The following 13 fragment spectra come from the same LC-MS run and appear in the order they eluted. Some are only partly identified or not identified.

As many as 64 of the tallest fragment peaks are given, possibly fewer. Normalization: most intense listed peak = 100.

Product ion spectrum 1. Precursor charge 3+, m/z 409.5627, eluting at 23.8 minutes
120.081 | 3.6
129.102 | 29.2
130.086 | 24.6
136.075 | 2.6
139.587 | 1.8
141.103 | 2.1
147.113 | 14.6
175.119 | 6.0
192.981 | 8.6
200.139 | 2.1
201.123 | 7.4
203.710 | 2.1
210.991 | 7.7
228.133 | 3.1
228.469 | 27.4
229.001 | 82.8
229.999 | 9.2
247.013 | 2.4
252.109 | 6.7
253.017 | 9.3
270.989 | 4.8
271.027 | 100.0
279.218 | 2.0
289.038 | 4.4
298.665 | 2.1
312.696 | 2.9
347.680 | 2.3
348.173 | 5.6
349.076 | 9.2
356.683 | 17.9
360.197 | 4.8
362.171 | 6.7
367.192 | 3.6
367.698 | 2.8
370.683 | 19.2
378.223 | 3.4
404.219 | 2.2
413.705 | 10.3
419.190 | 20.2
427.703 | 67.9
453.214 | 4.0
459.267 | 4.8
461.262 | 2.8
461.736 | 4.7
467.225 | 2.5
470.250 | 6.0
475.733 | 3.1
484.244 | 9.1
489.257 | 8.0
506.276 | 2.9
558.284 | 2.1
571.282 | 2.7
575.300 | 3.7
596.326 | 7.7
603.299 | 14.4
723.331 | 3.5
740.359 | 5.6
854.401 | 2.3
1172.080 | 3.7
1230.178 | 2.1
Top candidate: RFGQNHNLLK
Confidence: 99%
Modified residues: none
Intensity explained: 37%
Bonds covered: 6 of 9
From protein: Zinc finger protein 629 (ZNF629, Q9UEG4)
Observed mass: 1225.666 Da
Fragment assignments: Imm-F (120.081) | y1-H2O (129.102) | y1-NH3 (130.086) | y1 (147.113) | y5++ (312.696) | b6-NH3++ (362.171) | b6++ (370.683) | b7-NH3++ (419.190) | b7++ (427.703) | a4 (461.262) | b8-NH3++ (475.733) | b8++ (484.244) | b4 (489.257) | b5 (603.299) | b6-NH3 (723.331) | b6 (740.359) | b7 (854.401)

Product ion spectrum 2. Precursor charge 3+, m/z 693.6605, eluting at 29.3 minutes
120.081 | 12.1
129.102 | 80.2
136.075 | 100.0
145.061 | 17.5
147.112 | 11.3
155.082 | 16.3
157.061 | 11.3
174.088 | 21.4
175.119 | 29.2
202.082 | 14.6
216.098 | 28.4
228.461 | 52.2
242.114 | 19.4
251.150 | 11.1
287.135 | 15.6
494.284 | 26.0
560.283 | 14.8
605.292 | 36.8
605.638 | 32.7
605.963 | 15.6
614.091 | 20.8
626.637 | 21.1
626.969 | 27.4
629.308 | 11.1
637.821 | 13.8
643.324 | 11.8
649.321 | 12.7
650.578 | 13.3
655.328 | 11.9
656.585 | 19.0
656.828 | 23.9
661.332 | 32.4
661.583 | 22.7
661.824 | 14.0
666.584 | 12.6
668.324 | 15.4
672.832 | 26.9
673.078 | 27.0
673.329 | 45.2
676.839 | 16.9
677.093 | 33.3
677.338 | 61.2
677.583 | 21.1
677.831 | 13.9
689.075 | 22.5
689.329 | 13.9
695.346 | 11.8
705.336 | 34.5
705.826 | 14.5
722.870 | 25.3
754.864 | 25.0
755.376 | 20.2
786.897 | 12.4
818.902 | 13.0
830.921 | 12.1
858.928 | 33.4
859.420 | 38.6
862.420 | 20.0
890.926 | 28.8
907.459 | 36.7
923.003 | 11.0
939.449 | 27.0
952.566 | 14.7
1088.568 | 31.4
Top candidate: NSPGSQVASNPRQAAYEM[+15.9949]R
Confidence: 90%
Modified residues: oxidation on M18
Intensity explained: 30%
Bonds covered: 7 of 18
From protein: 5'-3' exoribonuclease 2 (XRN2, Q9H0D6)
Observed mass: 2077.960 Da
Fragment assignments: Imm-Y (136.075) | a2 (174.088) | y1 (175.119) | b2 (202.082) | internal SPG (242.114) | y17+++ (626.637) | y17+++ iso1 (626.969) | b14-NH3++ (689.329) | y12++ (705.336) | y13-CH4SO++ (722.870) | y13++ (754.864) | y14-CH4SO++ (786.897) | y14++ (818.902) | y16-CH4SO++ (858.928) | y15++ (862.420) | y16++ (890.926) | y17++ (939.449)

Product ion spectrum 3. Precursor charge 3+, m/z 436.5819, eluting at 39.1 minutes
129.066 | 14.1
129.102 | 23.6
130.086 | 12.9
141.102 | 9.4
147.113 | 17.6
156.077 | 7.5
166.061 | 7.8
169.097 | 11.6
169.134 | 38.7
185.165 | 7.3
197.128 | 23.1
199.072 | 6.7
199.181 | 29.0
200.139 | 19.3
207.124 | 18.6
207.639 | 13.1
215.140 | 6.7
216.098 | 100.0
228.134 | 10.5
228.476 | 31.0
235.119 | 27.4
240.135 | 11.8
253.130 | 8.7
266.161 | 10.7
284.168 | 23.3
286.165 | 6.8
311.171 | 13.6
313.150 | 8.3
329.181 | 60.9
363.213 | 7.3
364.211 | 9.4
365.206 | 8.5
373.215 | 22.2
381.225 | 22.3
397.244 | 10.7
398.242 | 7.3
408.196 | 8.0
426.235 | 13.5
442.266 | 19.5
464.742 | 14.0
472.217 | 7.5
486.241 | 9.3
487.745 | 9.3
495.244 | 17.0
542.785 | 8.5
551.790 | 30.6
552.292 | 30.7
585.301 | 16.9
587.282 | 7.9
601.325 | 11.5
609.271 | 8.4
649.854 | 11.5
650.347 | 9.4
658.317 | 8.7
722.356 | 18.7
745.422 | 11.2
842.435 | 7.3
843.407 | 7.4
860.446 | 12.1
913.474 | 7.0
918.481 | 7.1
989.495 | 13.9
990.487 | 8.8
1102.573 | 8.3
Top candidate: ILPAAALASEHSK
Confidence: 85%
Modified residues: none
Intensity explained: 11%
Bonds covered: 5 of 12
From protein: E3 ubiquitin-protein ligase RBBP6 (RBBP6, Q7Z6E9)
Observed mass: 1306.724 Da
Fragment assignments: y1-H2O (129.102) | y1-NH3 (130.086) | y1 (147.113) | a2 (199.181) | y5 (587.282) | y6 (658.317) | y8 (842.435) | y9 (913.474)
Further peaks fit a co-eluting peptide: TNIIPVIEDARHPHK [z=4] - b2 (216.098) | b3 (329.181) | y3 (381.225) | b4 (442.266) | y6 (745.422) | y7 (860.446) | y8 (989.495) | y9 (1102.573)

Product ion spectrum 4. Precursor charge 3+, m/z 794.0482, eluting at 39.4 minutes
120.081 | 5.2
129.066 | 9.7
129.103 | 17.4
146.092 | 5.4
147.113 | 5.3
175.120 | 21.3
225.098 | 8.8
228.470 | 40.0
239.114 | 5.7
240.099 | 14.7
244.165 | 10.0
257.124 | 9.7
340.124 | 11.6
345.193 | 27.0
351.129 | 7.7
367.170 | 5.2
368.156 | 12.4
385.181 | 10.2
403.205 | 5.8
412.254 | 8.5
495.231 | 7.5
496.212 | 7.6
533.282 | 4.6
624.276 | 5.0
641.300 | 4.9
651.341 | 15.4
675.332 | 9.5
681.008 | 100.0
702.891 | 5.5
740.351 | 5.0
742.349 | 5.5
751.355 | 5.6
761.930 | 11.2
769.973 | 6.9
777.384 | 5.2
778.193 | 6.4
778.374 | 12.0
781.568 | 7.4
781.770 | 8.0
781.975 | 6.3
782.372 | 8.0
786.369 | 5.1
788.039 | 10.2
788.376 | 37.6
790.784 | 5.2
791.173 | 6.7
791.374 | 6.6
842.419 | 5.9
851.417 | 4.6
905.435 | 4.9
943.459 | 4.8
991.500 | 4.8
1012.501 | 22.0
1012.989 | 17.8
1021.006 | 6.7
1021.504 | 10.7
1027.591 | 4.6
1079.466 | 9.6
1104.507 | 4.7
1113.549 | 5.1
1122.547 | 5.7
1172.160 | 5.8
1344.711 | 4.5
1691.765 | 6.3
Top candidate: HSDPWGRQDQQQLDRPFNR
Confidence: 90%
Modified residues: none
Intensity explained: 45%
Bonds covered: 6 of 18
From protein: PHD finger protein 3 (PHF3, Q92576)
Observed mass: 2379.123 Da
Fragment assignments: Imm-F (120.081) | y1 (175.120) | b2 (225.098) | b3 (340.124) | y5++ (345.193) | internal QQQ (385.181) | y4 (533.282) | y10++ (651.341) | y16+++ (681.008) | parent-H2O+++ (788.039) | parent-NH3+++ (788.376) | y13-NH3++ (842.419) | y16-NH3++ (1012.501) | y16++ (1021.006) | y16++ iso1 (1021.504) | b9 (1079.466) | b14 (1691.765)

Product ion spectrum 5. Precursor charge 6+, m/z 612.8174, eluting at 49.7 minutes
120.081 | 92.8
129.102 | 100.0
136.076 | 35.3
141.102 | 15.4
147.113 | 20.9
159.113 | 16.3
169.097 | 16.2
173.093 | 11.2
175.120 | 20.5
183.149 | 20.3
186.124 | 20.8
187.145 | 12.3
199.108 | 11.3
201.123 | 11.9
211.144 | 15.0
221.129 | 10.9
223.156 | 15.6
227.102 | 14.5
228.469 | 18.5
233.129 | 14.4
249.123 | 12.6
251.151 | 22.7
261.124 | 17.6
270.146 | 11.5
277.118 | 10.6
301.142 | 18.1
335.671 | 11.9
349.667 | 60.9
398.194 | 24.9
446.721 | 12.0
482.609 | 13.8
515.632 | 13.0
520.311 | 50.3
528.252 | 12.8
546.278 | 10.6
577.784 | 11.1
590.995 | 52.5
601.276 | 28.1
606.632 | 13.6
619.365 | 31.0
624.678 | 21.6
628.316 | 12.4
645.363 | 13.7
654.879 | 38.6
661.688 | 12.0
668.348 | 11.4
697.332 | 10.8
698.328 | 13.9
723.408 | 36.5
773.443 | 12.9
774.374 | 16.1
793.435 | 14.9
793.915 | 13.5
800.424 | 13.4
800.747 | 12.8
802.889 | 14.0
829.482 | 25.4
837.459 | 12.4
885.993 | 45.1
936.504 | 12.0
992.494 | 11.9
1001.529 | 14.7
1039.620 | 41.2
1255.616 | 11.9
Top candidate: MSREPPPPYVTPATFETPEVHAGTGVVGNKPRPR
Confidence: 90%
Modified residues: none
Intensity explained: 57%
Bonds covered: 15 of 33
From protein: Splicing factor ESS-2 homolog (ESS2, Q96DF8)
Observed mass: 3670.861 Da
Fragment assignments: Imm-F (120.081) | Imm-Y (136.076) | internal PA-CO (141.102) | internal PA (169.097) | internal AT (173.093) | y1 (175.120) | internal TP (199.108) | internal VT (201.123) | internal TF-CO (221.129) | internal EP (227.102) | internal PY-CO (233.129) | internal TF (249.123) | internal PY (261.124) | internal TPA (270.146) | internal FE (277.118) | b5++ (301.142) | b6++ (349.667) | b7++ (398.194) | b8++ (446.721) | y14+++ (482.609) | y15+++ (515.632) | b9++ (528.252) | b10++ (577.784) | y17+++ (590.995) | b5 (601.276) | y12++ (619.365) | y18+++ (624.678) | b11++ (628.316) | y13++ (654.879) | b6 (698.328) | y14++ (723.408) | y16++ (837.459) | y17++ (885.993) | y18++ (936.504) | b11 (1255.616)

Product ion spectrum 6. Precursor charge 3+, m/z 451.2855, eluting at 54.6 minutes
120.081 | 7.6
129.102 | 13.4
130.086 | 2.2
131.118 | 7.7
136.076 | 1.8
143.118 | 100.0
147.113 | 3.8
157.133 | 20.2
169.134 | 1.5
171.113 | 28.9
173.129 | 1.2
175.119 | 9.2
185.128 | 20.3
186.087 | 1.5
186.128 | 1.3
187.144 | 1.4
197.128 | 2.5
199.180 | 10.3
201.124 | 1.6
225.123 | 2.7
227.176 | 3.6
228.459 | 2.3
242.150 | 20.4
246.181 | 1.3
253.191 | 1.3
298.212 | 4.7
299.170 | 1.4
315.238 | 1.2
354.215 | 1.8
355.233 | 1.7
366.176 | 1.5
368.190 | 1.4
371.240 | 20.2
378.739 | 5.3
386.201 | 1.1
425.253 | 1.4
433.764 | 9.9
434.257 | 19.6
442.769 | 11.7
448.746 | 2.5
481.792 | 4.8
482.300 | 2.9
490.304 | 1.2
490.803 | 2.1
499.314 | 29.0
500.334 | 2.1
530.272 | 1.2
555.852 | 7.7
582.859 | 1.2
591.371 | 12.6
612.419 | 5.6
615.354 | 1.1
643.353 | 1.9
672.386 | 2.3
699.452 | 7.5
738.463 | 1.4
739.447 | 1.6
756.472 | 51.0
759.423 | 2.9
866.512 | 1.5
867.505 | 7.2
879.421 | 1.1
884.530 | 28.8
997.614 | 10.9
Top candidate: GIALLQGSLKPVR
Confidence: 99%
Modified residues: none
Intensity explained: 86%
Bonds covered: 9 of 12
From protein: DNA polymerase theta (POLQ, O75417)
Observed mass: 1350.835 Da
Fragment assignments: a2 (143.118) | internal IA-CO (157.133) | internal PV-CO (169.134) | b2 (171.113) | internal SL-CO (173.129) | y1 (175.119) | internal IA (185.128) | internal QG (186.087) | internal PV (197.128) | internal LL-CO (199.180) | internal SL (201.124) | internal LL (227.176) | b3 (242.150) | internal IAL (298.212) | internal LQG (299.170) | y3-NH3 (354.215) | b4 (355.233) | y3 (371.240) | y7++ (378.739) | internal LQGS (386.201) | y8-H2O++ (433.764) | y8-NH3++ (434.257) | y8++ (442.769) | y9-H2O++ (490.304) | y9++ (499.314) | y10++ (555.852) | y11-NH3++ (582.859) | y11++ (591.371) | y5 (612.419) | y6 (699.452) | y7-H2O (738.463) | y7-NH3 (739.447) | y7 (756.472) | y8-H2O (866.512) | y8-NH3 (867.505) | y8 (884.530) | y9 (997.614)

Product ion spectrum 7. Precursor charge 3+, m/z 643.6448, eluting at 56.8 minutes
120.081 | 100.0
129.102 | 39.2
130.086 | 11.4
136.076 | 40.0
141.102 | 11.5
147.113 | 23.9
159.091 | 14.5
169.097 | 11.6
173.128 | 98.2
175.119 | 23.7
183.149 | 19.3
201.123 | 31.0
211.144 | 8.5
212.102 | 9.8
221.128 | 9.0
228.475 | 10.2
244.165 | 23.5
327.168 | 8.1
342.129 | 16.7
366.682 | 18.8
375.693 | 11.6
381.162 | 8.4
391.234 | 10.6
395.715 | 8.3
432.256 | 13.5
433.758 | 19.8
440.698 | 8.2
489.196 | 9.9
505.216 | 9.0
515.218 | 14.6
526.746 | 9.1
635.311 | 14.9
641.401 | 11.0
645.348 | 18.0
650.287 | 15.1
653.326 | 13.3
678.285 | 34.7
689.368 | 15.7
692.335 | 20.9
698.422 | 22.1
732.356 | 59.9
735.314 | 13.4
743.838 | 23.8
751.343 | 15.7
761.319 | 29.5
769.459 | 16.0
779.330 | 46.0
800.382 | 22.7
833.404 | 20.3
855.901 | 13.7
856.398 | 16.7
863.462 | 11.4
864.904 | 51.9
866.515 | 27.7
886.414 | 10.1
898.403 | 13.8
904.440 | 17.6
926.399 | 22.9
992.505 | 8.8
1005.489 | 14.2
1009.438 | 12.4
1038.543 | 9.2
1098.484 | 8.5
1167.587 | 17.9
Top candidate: TVEICPFSFDSRDKER
Confidence: 90%
Modified residues: none
Intensity explained: 32%
Bonds covered: 7 of 15
From protein: Targeting protein for Xklp2 (TPX2, Q9ULW0)
Observed mass: 1927.913 Da
Fragment assignments: Imm-F (120.081) | a2 (173.128) | y1 (175.119) | b2 (201.123) | y6++ (395.715) | y3 (432.256) | y11++ (692.335) | y12++ (743.838) | y13++ (800.382) | y14-H2O++ (855.901) | y14-NH3++ (856.398) | y14++ (864.904)
Further peaks fit a co-eluting peptide: REDGGYTFTATPEDFPK [z=3] - y1 (147.113) | y2 (244.165) | y3 (391.234) | b5 (515.218) | b6 (678.285) | y6 (732.356) | b7 (779.330) | y7 (833.404) | y8 (904.440) | b8 (926.399) | y9 (1005.489) | b10 (1098.484)

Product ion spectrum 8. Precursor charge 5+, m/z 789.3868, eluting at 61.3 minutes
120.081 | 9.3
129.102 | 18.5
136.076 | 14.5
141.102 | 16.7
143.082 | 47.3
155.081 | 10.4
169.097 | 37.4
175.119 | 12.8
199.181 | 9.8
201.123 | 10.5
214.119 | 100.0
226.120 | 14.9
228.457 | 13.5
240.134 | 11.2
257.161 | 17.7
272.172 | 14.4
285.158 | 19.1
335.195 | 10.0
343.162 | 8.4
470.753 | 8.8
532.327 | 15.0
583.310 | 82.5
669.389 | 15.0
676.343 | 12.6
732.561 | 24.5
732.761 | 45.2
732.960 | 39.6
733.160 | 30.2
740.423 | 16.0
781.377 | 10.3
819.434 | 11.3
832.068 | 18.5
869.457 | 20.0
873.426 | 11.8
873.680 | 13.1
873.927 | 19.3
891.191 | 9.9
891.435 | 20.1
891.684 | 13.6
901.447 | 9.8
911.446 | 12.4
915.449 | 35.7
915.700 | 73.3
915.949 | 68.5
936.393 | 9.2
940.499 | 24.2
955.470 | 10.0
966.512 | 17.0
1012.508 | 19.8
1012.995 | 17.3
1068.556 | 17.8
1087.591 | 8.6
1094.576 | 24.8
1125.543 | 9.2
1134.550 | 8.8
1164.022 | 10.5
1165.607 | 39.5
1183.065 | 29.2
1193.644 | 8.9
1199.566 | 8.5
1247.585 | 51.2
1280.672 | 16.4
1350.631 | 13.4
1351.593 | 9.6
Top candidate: AAAAPAGGNPEQRLDYERAAALGGPEDEPGAAEAHFLPR
Confidence: 90%
Modified residues: none
Intensity explained: 37%
Bonds covered: 12 of 38
From protein: Male-specific lethal 1 homolog (MSL1, Q68DK7)
Observed mass: 3941.898 Da
Fragment assignments: Imm-F (120.081) | Imm-Y (136.076) | b2 (143.082) | y1 (175.119) | b3 (214.119) | internal PAG (226.120) | internal AAP (240.134) | a4 (257.161) | y2 (272.172) | b4 (285.158) | y5++ (335.195) | internal AAEA (343.162) | y8++ (470.753) | y4 (532.327) | y11++ (583.310) | y5 (669.389) | y6 (740.423) | y7 (869.457) | y8 (940.499) | y10 (1068.556) | y11 (1165.607)

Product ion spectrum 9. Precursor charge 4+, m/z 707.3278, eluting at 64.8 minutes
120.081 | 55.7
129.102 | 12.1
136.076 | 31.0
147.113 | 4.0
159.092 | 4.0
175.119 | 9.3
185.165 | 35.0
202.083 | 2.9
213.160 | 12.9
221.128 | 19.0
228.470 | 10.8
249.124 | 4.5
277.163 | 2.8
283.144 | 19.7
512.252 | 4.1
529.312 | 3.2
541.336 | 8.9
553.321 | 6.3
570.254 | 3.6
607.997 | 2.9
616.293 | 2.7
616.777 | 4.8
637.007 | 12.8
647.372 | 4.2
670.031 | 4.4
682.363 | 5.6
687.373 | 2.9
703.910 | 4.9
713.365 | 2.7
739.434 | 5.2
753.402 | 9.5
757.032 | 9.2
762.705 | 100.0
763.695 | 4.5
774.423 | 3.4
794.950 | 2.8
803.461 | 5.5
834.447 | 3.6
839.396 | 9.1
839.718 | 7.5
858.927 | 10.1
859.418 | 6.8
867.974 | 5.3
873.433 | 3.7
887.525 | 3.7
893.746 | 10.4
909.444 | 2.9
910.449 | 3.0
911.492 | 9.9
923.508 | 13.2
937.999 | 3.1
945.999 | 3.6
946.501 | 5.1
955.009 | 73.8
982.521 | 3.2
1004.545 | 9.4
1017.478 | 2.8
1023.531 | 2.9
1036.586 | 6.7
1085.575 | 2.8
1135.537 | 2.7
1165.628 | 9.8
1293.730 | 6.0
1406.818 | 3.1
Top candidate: FYDDPRSNDGNSYRLQSWLYSSR
Confidence: 90%
Modified residues: none
Intensity explained: 38%
Bonds covered: 6 of 22
From protein: NADH dehydrogenase [ubiquinone] 1 alpha subcomplex subunit 10, mitochondrial (NDUFA10, O95299)
Observed mass: 2825.282 Da
Fragment assignments: Imm-F (120.081) | Imm-Y (136.076) | Imm-W (159.092) | y1 (175.119) | a2 (283.144) | y4 (512.252) | y19+++ (762.705) | y21+++ (839.396) | y14++ (858.927) | y22+++ (893.746)
Further peaks fit a co-eluting peptide: LVSSEQALKELGLAEHQLR [z=3] - b2 (213.160) | y4 (553.321) | y5 (682.363) | y6 (753.402) | y8 (923.508) | y9 (1036.586) | y10 (1165.628) | y11 (1293.730) | y12 (1406.818)

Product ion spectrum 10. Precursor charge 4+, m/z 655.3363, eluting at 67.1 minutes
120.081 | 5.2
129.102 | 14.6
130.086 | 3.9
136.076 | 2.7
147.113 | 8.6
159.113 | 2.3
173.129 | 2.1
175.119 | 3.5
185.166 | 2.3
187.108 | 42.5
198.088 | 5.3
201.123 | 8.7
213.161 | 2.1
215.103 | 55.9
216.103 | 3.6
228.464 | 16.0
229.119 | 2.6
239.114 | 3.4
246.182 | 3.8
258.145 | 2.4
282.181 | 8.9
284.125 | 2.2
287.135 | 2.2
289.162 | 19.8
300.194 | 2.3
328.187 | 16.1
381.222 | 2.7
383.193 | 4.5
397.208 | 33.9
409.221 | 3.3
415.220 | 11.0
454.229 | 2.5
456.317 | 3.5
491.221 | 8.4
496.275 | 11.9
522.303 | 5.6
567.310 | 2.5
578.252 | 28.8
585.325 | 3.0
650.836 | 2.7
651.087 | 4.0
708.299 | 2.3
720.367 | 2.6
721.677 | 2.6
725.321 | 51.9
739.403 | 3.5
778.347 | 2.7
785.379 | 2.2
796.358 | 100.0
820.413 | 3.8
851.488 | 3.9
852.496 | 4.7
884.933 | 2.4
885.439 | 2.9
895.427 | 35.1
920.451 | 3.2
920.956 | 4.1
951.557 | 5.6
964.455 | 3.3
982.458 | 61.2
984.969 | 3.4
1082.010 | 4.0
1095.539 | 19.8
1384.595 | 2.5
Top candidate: HTGILKEAEAEMQERYFEPLVK
Confidence: 90%
Modified residues: none
Intensity explained: 13%
Bonds covered: 11 of 21
From protein: Protein MCM10 homolog (MCM10, Q7L590)
Observed mass: 2617.316 Da
Fragment assignments: Imm-F (120.081) | y1-H2O (129.102) | y1-NH3 (130.086) | Imm-Y (136.076) | y1 (147.113) | b2 (239.114) | y2 (246.182) | b7-H2O++ (381.222) | b4 (409.221) | y4 (456.317) | b5 (522.303) | parent-H2O++++ (650.836) | parent-NH3++++ (651.087) | y11++ (720.367) | b18+++ (721.677) | y13++ (820.413) | y14++ (884.933) | y14++ iso1 (885.439) | y15++ (920.451) | y15++ iso1 (920.956) | y16++ (984.969) | b18++ (1082.010)
Further peaks fit a co-eluting peptide: DVLSVAFSSDNR [z=2] - y1 (175.119) | b2 (215.103) | y2 (289.162) | b3 (328.187) | b4 (415.220) | y4 (491.221) | y5 (578.252) | b6 (585.325) | y6 (725.321) | y7 (796.358) | y8 (895.427) | y9 (982.458) | y10 (1095.539)

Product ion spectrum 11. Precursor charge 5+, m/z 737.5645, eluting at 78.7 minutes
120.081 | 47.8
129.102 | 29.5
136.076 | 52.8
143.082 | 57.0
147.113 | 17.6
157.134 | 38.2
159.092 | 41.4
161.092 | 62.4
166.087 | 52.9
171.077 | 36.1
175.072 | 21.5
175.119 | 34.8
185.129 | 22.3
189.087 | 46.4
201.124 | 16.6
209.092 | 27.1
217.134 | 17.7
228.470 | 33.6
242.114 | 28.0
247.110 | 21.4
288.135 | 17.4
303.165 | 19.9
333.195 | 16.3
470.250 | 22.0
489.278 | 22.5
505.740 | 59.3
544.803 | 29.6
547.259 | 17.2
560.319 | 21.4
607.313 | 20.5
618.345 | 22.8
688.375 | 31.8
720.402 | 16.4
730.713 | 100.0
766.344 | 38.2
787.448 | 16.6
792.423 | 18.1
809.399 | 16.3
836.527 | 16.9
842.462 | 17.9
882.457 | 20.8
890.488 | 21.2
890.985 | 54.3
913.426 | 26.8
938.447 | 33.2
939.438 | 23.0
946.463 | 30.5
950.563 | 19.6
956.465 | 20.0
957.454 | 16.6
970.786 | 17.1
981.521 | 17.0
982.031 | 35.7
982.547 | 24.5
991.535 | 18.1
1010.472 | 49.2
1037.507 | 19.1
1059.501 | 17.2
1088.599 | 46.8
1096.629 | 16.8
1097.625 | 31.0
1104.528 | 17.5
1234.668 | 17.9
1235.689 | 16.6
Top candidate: STALTWLSKDDSCDFTSHGTLIICPASLIHHWK
Confidence: 90%
Modified residues: none
Intensity explained: 27%
Bonds covered: 9 of 32
From protein: Transcription termination factor 2 (TTF2, Q9UNY4)
Observed mass: 3682.786 Da
Fragment assignments: Imm-F (120.081) | y1-H2O (129.102) | y1 (147.113) | Imm-W (159.092) | a2 (161.092) | b2-H2O (171.077) | b2 (189.087) | b3-H2O (242.114) | y2 (333.195) | y3 (470.250) | y9++ (544.803) | y4 (607.313) | y5 (720.402) | y8 (991.535) | y9 (1088.599) | y29+++ (1104.528)

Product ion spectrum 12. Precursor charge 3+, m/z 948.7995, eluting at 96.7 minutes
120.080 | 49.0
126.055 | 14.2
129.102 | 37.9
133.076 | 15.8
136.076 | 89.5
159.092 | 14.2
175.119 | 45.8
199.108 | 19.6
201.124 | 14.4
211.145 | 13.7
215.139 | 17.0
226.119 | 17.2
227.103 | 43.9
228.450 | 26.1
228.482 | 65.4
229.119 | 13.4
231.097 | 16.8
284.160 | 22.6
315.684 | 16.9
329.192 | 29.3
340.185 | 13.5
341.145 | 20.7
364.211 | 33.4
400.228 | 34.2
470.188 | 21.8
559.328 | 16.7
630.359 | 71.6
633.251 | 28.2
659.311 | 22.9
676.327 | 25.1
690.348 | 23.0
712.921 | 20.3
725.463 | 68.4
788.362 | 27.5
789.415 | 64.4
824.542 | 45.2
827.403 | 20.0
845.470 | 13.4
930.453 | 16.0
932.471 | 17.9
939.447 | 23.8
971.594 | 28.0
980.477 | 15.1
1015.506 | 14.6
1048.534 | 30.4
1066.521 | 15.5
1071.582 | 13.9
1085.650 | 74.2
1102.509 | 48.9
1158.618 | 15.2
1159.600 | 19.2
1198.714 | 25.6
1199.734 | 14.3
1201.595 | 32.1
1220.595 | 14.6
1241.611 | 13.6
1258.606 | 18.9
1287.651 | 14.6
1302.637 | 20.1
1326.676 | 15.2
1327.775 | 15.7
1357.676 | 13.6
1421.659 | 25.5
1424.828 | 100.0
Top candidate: STLVDNTINLDENLTVSNIESFYSR
Confidence: 90%
Modified residues: none
Intensity explained: 23%
Bonds covered: 7 of 24
From protein: Probable helicase senataxin (SETX, Q7Z333)
Observed mass: 2843.377 Da
Fragment assignments: Imm-F (120.080) | Imm-Y (136.076) | y1 (175.119) | b3-H2O (284.160) | y5 (659.311) | y6 (788.362) | b8-NH3 (827.403) | y18-H2O++ (1048.534) | b10 (1071.582) | y9 (1102.509) | y10 (1201.595) | y11 (1302.637)
Further peaks fit a co-eluting peptide: VSDKVM[+15.9949]IPQDEYPEINFVGLLIGPR [z=3] - y3 (329.192) | b7 (789.415) | y8 (824.542) | y10 (1085.650) | b11 (1258.606) | y12 (1327.775) | b12 (1421.659) | y13 (1424.828)

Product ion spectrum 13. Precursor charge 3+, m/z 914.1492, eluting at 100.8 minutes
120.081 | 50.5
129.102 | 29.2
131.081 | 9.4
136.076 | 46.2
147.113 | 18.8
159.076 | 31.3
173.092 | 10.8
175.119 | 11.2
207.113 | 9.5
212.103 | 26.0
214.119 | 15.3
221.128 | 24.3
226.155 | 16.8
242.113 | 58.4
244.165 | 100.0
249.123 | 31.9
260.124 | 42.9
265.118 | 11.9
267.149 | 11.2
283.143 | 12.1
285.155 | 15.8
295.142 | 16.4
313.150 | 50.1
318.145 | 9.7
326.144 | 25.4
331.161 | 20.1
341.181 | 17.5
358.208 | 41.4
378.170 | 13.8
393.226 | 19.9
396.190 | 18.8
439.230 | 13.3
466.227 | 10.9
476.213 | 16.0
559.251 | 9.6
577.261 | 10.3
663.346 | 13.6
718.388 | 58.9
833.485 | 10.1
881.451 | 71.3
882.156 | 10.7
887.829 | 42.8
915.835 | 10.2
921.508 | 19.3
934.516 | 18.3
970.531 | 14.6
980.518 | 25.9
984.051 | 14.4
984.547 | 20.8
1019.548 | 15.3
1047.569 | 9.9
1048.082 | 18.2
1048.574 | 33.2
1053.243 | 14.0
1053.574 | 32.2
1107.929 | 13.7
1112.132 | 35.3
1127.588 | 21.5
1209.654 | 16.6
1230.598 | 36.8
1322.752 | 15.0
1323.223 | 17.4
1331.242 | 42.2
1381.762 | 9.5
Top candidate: QVPVGPDGLPLLDGGPPLGPFADGALDR
Confidence: 60%
Observed mass: 2739.426 Da
Fragment assignments: Imm-F (120.081) | y1 (175.119) | y13++ (663.346)
Further peaks fit a co-eluting peptide: YFAGNLASGGAAGATSLCFVYPLDFAR [z=3] - y3 (393.226) | y6 (718.388) | y7 (881.451) | y8 (980.518) | y9 (1127.588) | y10 (1230.598)

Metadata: The sample was taken from Homo sapiens. Pull-down of endogenously NeonGreen-tagged DNA polymerase theta (Polθ) from nuclear extracts of HEK-293T knock-in cells to identify its binding partners, compared with the same beads incubated in extracts of untagged parental HEK cells. The study addresses how Polθ repairs DNA double-strand breaks in mitosis and interacts with homologous recombination proteins; three independent experiments were analysed. Sample conditions: strain: HEK-293T; material: nuclear extract; extract: mNeonGreen-Trap immunoprecipitation. enzyme=trypsin. The measurements used Orbitrap Exploris 480 as the mass spectrometer and HCD for fragmentation.